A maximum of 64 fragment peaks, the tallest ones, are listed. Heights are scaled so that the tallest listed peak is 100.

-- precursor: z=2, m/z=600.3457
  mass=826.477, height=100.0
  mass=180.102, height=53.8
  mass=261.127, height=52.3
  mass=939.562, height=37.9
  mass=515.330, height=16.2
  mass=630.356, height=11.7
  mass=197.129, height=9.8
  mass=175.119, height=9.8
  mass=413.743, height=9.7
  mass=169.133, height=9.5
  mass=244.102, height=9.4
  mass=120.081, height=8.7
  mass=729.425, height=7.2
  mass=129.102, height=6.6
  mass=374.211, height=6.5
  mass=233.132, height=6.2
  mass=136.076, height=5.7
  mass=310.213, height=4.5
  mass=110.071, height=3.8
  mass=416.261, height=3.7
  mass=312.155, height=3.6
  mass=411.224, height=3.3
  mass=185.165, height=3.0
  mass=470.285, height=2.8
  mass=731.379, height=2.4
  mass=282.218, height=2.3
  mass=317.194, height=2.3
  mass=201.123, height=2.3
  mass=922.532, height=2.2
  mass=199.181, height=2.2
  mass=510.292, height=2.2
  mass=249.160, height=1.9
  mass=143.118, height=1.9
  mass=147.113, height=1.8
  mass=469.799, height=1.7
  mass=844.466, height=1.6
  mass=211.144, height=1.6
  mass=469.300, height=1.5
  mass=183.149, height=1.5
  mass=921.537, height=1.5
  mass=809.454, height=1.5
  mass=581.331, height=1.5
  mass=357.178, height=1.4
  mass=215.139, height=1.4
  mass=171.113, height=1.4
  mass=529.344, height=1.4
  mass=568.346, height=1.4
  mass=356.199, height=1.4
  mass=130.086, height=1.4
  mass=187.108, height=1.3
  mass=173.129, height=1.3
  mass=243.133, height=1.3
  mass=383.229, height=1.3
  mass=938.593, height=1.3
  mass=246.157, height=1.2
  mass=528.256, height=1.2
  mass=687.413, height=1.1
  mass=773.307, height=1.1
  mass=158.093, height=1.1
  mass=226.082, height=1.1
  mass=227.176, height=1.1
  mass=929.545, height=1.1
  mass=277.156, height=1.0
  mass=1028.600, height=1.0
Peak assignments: internal-VA-CO 143.118 | y(1)-NH3 158.093 | internal-VA 171.113 | y(1) 175.119 | internal-LP-CO 183.149 | b(2)-CH4SO 197.129 | internal-LP 211.144 | a(2) 233.132 | y(2) 246.157 | b(2) 261.127 | b(3)-CH4SO 310.213 | internal-PVD 312.155 | y(3) 317.194 | b(3)-H2O 356.199 | b(3) 374.211 | internal-PVDV 411.224 | y(8)^2+ 413.743 | y(4) 416.261 | y(9)^2+ 470.285 | internal-PVDVV 510.292 | y(5) 515.330 | p-CH4SO^2+ 568.346 | internal-PVDVVA 581.331 | y(6) 630.356 | y(7) 729.425 | y(8)-NH3 809.454 | y(8) 826.477 | y(9)-NH3 922.532 | y(9) 939.562
Shortlist:
1. LM(+15.99)LPVDVVAAR - 99%
Formula: C53H94N14O15S
Monoisotopic mass: 1198.6744 Da
Explained intensity: 69%
Bond coverage: 9 of 10
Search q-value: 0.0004
Order not shown by the fragments: L1-M2

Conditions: The protease here was trypsin. The mass spectrometer used was Orbitrap Exploris 480, with HCD as the fragmentation method.